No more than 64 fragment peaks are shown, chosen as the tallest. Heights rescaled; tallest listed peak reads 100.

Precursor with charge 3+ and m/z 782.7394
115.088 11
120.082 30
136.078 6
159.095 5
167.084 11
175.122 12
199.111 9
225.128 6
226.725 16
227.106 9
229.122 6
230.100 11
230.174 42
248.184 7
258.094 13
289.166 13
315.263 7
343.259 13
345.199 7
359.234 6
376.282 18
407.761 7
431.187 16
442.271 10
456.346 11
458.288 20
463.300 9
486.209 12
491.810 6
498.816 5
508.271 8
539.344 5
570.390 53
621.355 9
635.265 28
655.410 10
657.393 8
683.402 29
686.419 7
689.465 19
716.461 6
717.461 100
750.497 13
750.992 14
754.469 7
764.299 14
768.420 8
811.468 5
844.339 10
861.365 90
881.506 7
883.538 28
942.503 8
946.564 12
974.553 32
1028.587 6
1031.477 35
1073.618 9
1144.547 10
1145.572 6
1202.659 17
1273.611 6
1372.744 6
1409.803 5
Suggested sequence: (+229.16)-ILNFPC(+57.02)VELGLPEGC(+57.02)ENR, probability 0.99
Mods: a TMT 6/10/11-plex tag on the N-terminus, carbamidomethylation on C6 and carbamidomethylation on C15; Chemical formula: C99[13C]4H165N26[15N]O31S2; Error: +10.8 ppm; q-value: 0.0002; Neutral mass: 2345.196 Da
Fragment ions: 175.122 = y1; 289.166 = y2; 635.265 = y5; 861.365 = y7; 431.187 = y7^2; 1031.477 = y9; 1144.547 = y10; 1273.611 = y11; 343.259 = b1; 456.346 = b2; 570.390 = b3; 717.461 = b4; 974.553 = b6; 1073.618 = b7; 1202.659 = b8; 844.339 = y7-NH3; 315.263 = a1; 689.465 = a4; 946.564 = a6; 199.111 = int PE-CO; 227.106 = int PE; 229.122 = int VE; 230.100 = int PC(+57.02)-CO; 258.094 = int PC(+57.02); 486.209 = int PC(+57.02)VE; 120.082 = imm. F; 230.174 = tag ion

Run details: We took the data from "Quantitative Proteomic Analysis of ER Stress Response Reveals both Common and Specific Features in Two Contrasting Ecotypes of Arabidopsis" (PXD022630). The biological material was derived from Arabidopsis thaliana. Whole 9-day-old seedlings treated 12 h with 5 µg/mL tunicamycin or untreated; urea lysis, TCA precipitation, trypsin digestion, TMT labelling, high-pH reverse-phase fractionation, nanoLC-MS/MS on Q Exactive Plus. The sample: material: whole seedlings. The digesting enzyme was trypsin. Method used for fragmentation: HCD.